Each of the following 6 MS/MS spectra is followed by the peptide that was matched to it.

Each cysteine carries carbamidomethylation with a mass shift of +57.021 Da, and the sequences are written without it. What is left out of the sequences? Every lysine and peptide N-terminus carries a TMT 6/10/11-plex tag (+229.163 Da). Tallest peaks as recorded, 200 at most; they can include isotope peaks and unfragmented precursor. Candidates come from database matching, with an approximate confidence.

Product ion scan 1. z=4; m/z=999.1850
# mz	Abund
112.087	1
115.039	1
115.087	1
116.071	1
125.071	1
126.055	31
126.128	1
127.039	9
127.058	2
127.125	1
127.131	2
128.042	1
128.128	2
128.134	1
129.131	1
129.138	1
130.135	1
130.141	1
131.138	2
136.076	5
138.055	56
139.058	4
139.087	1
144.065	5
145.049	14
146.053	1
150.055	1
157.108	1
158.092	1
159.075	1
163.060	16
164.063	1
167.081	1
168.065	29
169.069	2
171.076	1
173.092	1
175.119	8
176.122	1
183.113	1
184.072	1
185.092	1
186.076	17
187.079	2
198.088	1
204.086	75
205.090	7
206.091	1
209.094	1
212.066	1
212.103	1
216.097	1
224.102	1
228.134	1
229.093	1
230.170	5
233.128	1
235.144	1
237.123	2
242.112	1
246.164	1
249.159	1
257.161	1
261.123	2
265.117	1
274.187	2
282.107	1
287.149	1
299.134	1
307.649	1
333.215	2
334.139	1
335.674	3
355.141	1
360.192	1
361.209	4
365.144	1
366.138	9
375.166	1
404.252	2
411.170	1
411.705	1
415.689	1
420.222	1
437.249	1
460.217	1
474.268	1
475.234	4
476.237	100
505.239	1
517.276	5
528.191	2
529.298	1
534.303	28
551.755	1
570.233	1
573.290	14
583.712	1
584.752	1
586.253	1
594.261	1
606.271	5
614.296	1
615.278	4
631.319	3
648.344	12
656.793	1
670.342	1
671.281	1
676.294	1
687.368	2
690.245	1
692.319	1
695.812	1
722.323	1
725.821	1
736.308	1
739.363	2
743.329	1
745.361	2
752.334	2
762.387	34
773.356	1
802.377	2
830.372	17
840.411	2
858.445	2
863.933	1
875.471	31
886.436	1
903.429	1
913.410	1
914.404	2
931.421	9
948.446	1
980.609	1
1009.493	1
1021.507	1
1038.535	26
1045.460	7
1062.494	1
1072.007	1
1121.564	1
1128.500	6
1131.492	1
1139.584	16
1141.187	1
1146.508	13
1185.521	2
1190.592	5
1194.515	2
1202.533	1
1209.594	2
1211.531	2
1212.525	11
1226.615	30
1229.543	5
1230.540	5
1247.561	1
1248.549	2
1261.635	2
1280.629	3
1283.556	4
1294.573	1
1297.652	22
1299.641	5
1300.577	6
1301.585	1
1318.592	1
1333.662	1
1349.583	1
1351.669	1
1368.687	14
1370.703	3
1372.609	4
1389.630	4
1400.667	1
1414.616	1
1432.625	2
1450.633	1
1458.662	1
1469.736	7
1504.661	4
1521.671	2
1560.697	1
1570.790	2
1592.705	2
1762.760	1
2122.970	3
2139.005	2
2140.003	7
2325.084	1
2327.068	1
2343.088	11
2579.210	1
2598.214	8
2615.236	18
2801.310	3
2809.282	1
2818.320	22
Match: MDPPCTN(HexNAc2Hex6)TTAASTYLNNPYVR 90%
Modifications: an N-glycan of composition HexNAc2Hex6 on N7 | Theoretical neutral mass: 3992.7116 Da | Bond coverage: 19 of 20 | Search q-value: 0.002 | Species: Homo sapiens | Neutral mass: 3992.711 Da
Peak annotations: 175.119 = y1, 274.187 = y2, 437.249 = y3, 534.303 = y4, 648.344 = y5, 762.387 = y6, 875.471 = y7, 1038.535 = y8, 1139.584 = y9, 1226.615 = y10, 1297.652 = y11, 1368.687 = y12, 1469.736 = y13, 1570.790 = y14, 2140.003 = y19, 361.209 = b1, 476.237 = b2, 573.290 = b3, 830.372 = b5, 931.421 = b6, 1045.460 = b7, 1146.508 = b8, 1247.561 = b9, 1389.630 = b11, 157.108 = y1-H2O, 257.161 = y2-NH3, 517.276 = y4-NH3, 631.319 = y5-NH3, 745.361 = y6-NH3, 858.445 = y7-NH3, 1021.507 = y8-NH3, 1121.564 = y9-H2O, 1209.594 = y10-NH3, 1280.629 = y11-NH3, 2122.970 = y19-NH3, 913.410 = b6-H2O, 1128.500 = b8-H2O, 1229.543 = b9-H2O, 1230.540 = b9-NH3, 1300.577 = b10-H2O, 1372.609 = b11-NH3, 333.215 = a1, 802.377 = a5, 903.429 = a6, 138.055 = ox HexNAc fragment, 144.065 = ox HexNAc fragment, 168.065 = ox HexNAc-2H2O, 186.076 = ox HexNAc-H2O, 204.086 = ox HexNAc, 366.138 = ox HexHexNAc, 528.191 = ox Hex2HexNAc, 2615.236 = Y0, 2818.320 = Y1, 159.075 = AS internal, 173.092 = TA internal, 198.088 = TN-H2O internal, 212.103 = NP internal, 216.097 = TN internal, 228.134 = LN internal, 229.093 = NN internal, 233.128 = PY-CO internal, 237.123 = TY-CO internal, 261.123 = PY internal, 265.117 = TY internal, 355.141 = PPC internal, 360.192 = PYV internal, 375.166 = NPY internal, 505.239 = YLNN internal, 570.233 = PPCTN internal, 671.281 = PPCTNT internal, 112.087 = immonium R-NH3, 136.076 = immonium Y, 230.170 = tag ion, 126.128 = reporter, 127.125 = reporter, 127.131 = reporter, 128.128 = reporter, 128.134 = reporter, 129.131 = reporter, 129.138 = reporter, 130.135 = reporter, 130.141 = reporter, 131.138 = reporter, 139.058 = ox HexNAc fragment isotope, 169.069 = ox HexNAc-2H2O isotope, 176.122 = y1 isotope, 187.079 = ox HexNAc-H2O isotope, 205.090 = ox HexNAc isotope, 206.091 = ox HexNAc 2nd isotope, 1301.585 = b10-H2O isotope

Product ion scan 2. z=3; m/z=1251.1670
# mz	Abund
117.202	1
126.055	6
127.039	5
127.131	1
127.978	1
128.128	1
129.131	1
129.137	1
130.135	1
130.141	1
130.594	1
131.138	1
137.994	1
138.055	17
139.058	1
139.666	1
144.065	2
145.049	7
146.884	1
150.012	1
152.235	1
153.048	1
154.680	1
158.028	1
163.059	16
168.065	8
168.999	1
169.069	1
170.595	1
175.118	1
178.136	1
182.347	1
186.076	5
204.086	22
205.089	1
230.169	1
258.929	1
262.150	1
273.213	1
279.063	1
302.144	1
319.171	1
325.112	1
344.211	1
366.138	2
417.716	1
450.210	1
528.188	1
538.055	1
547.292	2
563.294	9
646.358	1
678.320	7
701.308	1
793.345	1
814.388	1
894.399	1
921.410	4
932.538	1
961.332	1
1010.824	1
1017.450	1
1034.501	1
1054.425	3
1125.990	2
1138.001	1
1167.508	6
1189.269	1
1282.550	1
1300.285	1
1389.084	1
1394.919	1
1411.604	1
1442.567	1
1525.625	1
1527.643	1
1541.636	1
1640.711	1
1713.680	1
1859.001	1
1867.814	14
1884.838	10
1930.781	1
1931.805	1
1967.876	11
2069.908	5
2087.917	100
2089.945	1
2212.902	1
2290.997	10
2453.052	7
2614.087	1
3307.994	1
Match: N(HexNAc2Hex9)VCDICTDDLMGSR with an M+2 precursor 90%
Modifications: an N-glycan of composition HexNAc2Hex9 on N1 | Theoretical neutral mass: 3748.4720 Da | Bond coverage: 8 of 13 | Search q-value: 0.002 | Species: Homo sapiens | Neutral mass: 3750.479 Da (M+2 peak)
Peak annotations: 319.171 = y3, 563.294 = y5, 678.320 = y6, 894.399 = y8, 1054.425 = y9, 1167.508 = y10, 1442.567 = y12, 1541.636 = y13, 138.055 = ox HexNAc fragment, 144.065 = ox HexNAc fragment, 168.065 = ox HexNAc-2H2O, 186.076 = ox HexNAc-H2O, 204.086 = ox HexNAc, 366.138 = ox HexHexNAc, 1884.838 = Y0, 2087.917 = Y1, 2290.997 = Y2, 2453.052 = Y3, 230.169 = tag ion, 127.131 = reporter, 128.128 = reporter, 129.131 = reporter, 129.137 = reporter, 130.135 = reporter, 130.141 = reporter, 131.138 = reporter, 139.058 = ox HexNAc fragment isotope, 169.069 = ox HexNAc-2H2O isotope, 205.089 = ox HexNAc isotope

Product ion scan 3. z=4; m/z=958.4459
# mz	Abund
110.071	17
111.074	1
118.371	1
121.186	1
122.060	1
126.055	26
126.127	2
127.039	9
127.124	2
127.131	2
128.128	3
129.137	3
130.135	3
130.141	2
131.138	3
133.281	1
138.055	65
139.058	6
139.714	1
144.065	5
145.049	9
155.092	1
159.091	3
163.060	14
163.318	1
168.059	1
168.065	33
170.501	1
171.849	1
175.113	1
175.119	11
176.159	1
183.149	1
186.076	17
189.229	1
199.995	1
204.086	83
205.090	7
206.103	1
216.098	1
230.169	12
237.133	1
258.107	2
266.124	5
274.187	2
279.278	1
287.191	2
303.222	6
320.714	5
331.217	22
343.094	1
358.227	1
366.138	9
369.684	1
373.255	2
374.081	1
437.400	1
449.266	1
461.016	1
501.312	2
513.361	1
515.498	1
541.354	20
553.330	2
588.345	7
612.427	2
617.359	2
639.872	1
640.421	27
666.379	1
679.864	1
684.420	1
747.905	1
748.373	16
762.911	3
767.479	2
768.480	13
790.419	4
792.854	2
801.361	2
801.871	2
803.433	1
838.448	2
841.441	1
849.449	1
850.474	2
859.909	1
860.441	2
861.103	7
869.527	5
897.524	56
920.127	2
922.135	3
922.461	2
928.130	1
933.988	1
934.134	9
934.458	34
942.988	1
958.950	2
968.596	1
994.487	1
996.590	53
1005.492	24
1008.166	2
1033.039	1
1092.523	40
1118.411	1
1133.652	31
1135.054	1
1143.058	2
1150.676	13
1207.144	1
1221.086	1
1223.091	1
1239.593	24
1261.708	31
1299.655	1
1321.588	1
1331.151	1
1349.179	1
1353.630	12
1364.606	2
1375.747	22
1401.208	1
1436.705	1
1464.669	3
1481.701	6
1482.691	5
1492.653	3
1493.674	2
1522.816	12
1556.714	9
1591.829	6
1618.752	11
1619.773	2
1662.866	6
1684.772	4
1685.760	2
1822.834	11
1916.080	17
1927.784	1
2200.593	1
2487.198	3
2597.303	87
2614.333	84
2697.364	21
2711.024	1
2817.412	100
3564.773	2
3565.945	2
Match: TPLVQEVHQN(HexNAc2Hex5)FSAWCSQVVR 90%
Modifications: an N-glycan of composition HexNAc2Hex5 on N10 | Theoretical neutral mass: 3829.7553 Da | Bond coverage: 18 of 19 | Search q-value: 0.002 | Species: Homo sapiens | Neutral mass: 3829.754 Da
Peak annotations: 175.119 = y1, 274.187 = y2, 373.255 = y3, 501.312 = y4, 588.345 = y5, 748.373 = y6, 934.458 = y7, 1005.492 = y8, 1092.523 = y9, 1239.593 = y10, 1353.630 = y11, 1481.701 = y12, 1618.752 = y13, 331.217 = b1, 541.354 = b3, 640.421 = b4, 768.480 = b5, 897.524 = b6, 996.590 = b7, 1133.652 = b8, 1261.708 = b9, 1375.747 = b10, 1522.816 = b11, 933.988 = b14++, 1464.669 = y12-NH3, 801.361 = y13-NH3++, 679.864 = b10-NH3++, 1591.829 = b12-H2O, 1662.866 = b13-H2O, 303.222 = a1, 513.361 = a3, 612.427 = a4, 869.527 = a6, 968.596 = a7, 138.055 = ox HexNAc fragment, 144.065 = ox HexNAc fragment, 168.065 = ox HexNAc-2H2O, 186.076 = ox HexNAc-H2O, 204.086 = ox HexNAc, 366.138 = ox HexHexNAc, 2614.333 = Y0, 2817.412 = Y1, 216.098 = SQ internal, 237.133 = VH internal, 258.107 = QE internal, 266.124 = HQ internal, 666.379 = PLVQEV internal, 110.071 = immonium H, 159.091 = immonium W, 230.169 = tag ion, 126.127 = reporter, 127.124 = reporter, 127.131 = reporter, 128.128 = reporter, 129.137 = reporter, 130.135 = reporter, 130.141 = reporter, 131.138 = reporter, 111.074 = immonium H isotope, 139.058 = ox HexNAc fragment isotope, 205.090 = ox HexNAc isotope

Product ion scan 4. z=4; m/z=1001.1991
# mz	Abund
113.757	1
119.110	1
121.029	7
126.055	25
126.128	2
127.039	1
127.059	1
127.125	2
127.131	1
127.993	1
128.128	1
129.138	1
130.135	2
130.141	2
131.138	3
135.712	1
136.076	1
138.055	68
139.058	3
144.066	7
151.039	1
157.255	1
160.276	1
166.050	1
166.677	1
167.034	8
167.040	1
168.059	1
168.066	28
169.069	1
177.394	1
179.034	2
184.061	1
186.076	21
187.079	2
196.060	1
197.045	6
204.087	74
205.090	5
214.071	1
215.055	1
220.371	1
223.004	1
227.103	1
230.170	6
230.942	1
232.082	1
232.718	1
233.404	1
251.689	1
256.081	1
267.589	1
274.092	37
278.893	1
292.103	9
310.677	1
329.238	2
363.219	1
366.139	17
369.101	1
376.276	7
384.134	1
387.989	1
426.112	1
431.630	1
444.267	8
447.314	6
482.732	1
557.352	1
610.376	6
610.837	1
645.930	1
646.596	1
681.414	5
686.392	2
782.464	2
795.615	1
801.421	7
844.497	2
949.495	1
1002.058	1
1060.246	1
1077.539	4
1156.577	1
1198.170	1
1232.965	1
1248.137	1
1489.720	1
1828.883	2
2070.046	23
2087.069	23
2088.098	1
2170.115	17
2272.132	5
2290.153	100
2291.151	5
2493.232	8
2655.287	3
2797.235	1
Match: VDLEDFEN(HexNAc4Hex5NeuAc1)NTAYAK with an M+1 precursor 90%
Modifications: an N-glycan of composition HexNAc4Hex5NeuAc1 on N8 | Theoretical neutral mass: 3999.7395 Da | Bond coverage: 10 of 13 | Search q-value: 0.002 | Species: Homo sapiens | Neutral mass: 4000.767 Da (M+1 peak)
Peak annotations: 376.276 = y1, 447.314 = y2, 610.376 = y3, 681.414 = y4, 782.464 = y5, 329.238 = b1, 444.267 = b2, 686.392 = b4, 801.421 = b5, 1077.539 = b7, 138.055 = ox HexNAc fragment, 144.066 = ox HexNAc fragment, 168.066 = ox HexNAc-2H2O, 186.076 = ox HexNAc-H2O, 204.087 = ox HexNAc, 274.092 = ox NeuAc-H2O, 292.103 = ox NeuAc, 366.139 = ox HexHexNAc, 2087.069 = Y0, 2290.153 = Y1, 2493.232 = Y2, 2655.287 = Y3, 230.170 = tag ion, 126.128 = reporter, 127.125 = reporter, 127.131 = reporter, 128.128 = reporter, 129.138 = reporter, 130.135 = reporter, 130.141 = reporter, 131.138 = reporter, 139.058 = ox HexNAc fragment isotope, 169.069 = ox HexNAc-2H2O isotope, 187.079 = ox HexNAc-H2O isotope, 205.090 = ox HexNAc isotope, 2291.151 = Y1 isotope

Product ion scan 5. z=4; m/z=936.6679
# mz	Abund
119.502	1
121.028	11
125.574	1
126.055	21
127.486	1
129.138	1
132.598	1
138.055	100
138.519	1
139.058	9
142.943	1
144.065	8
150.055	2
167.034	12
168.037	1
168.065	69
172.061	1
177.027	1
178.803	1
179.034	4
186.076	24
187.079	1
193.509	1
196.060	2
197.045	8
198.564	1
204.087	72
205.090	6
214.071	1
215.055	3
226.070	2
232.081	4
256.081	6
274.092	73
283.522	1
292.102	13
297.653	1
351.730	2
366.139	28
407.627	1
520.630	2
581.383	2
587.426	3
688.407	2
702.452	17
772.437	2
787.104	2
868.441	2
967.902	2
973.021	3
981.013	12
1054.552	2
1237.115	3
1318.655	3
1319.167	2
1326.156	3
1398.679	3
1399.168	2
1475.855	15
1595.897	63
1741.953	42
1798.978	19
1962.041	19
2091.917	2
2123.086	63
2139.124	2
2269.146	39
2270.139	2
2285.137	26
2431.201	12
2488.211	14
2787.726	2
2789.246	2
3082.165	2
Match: KDN(HexNAc4Hex5Fuc1NeuAc2)TTVTR 90%
Modifications: an N-glycan of composition HexNAc4Hex5Fuc1NeuAc2 on N3 | Theoretical neutral mass: 3742.6442 Da | Bond coverage: 2 of 7 | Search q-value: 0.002 | Species: Homo sapiens | Neutral mass: 3742.642 Da
Peak annotations: 587.426 = b1, 702.452 = b2, 351.730 = b2++, 138.055 = ox HexNAc fragment, 144.065 = ox HexNAc fragment, 168.065 = ox HexNAc-2H2O, 186.076 = ox HexNAc-H2O, 204.087 = ox HexNAc, 274.092 = ox NeuAc-H2O, 292.102 = ox NeuAc, 366.139 = ox HexHexNAc, 973.021 = Y2+Fuc++, 981.013 = Y3++, 1595.897 = Y1, 1741.953 = Y1+Fuc, 1798.978 = Y2, 2123.086 = Y4, 2285.137 = Y5, 129.138 = reporter, 139.058 = ox HexNAc fragment isotope, 187.079 = ox HexNAc-H2O isotope, 205.090 = ox HexNAc isotope

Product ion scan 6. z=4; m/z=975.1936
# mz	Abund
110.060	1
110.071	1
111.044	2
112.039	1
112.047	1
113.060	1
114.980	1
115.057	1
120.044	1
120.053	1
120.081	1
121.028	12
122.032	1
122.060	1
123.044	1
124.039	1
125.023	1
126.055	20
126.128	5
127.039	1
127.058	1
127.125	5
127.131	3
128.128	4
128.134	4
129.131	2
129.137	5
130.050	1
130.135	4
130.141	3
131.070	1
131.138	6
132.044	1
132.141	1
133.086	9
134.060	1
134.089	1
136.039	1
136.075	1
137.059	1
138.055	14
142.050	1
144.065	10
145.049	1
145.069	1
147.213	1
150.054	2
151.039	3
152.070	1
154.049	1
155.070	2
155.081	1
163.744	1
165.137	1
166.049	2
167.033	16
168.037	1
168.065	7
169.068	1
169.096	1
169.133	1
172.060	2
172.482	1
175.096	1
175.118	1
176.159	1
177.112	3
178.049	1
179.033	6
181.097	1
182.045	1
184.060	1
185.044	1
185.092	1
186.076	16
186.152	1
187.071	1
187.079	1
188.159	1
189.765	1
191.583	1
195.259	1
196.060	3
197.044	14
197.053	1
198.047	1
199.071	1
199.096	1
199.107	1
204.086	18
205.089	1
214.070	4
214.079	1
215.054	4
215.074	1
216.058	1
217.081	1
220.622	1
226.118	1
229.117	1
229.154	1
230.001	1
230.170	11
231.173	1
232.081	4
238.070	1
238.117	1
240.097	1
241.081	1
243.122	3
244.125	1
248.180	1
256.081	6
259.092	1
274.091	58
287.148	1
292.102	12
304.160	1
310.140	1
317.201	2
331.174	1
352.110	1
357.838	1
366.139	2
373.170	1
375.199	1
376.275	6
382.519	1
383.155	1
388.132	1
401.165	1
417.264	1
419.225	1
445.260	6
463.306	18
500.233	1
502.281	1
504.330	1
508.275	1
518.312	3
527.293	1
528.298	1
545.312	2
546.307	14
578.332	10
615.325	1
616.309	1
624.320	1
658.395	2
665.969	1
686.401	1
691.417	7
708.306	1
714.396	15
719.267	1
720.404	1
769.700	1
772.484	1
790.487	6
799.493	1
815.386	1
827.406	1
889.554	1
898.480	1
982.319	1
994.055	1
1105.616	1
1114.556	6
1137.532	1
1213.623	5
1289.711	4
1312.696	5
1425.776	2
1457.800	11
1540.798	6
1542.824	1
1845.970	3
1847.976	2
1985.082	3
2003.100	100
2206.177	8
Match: SQTPAPSSEVVLDSK + O-linked sugar of composition HexNAc2Hex2NeuAc4 (+1894.646 Da) (site open) 90%
Neutral mass: 3896.745 Da
Peak annotations: 376.275 = y1, 463.306 = y2, 578.332 = y3, 691.417 = y4, 790.487 = y5, 1289.711 = y10, 1457.800 = y12, 317.201 = b1, 445.260 = b2, 546.307 = b3, 714.396 = b5, 1114.556 = b9, 1213.623 = b10, 1312.696 = b11, 1425.776 = b12, 1540.798 = b13, 528.298 = b3-H2O, 518.312 = a3, 686.401 = a5, 138.055 = ox HexNAc fragment, 144.065 = ox HexNAc fragment, 168.065 = ox HexNAc-2H2O, 186.076 = ox HexNAc-H2O, 204.086 = ox HexNAc, 274.091 = ox NeuAc-H2O, 292.102 = ox NeuAc, 366.139 = ox HexHexNAc, 2003.100 = Y0, 2206.177 = Y1, 169.096 = PA internal, 181.097 = TP-H2O internal, 185.092 = PS internal, 199.071 = SE-H2O internal, 199.107 = TP internal, 217.081 = SE internal, 229.117 = EV internal, 401.165 = PSSE internal, 500.233 = PSSEV internal, 230.170 = tag ion, 126.128 = reporter, 127.125 = reporter, 127.131 = reporter, 128.128 = reporter, 128.134 = reporter, 129.131 = reporter, 129.137 = reporter, 130.135 = reporter, 130.141 = reporter, 131.138 = reporter, 132.141 = reporter isotope, 145.069 = ox HexNAc fragment isotope, 169.068 = ox HexNAc-2H2O isotope, 187.079 = ox HexNAc-H2O isotope, 205.089 = ox HexNAc isotope, 231.173 = tag ion isotope

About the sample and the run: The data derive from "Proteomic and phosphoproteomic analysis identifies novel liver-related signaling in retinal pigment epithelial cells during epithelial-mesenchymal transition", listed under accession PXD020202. Taxon: Homo sapiens. Digestion protease: trypsin. Acquisition was done on Q Exactive. These are deconvoluted peaks, so an ion of higher charge, the precursor included, can appear at its 1+ m/z.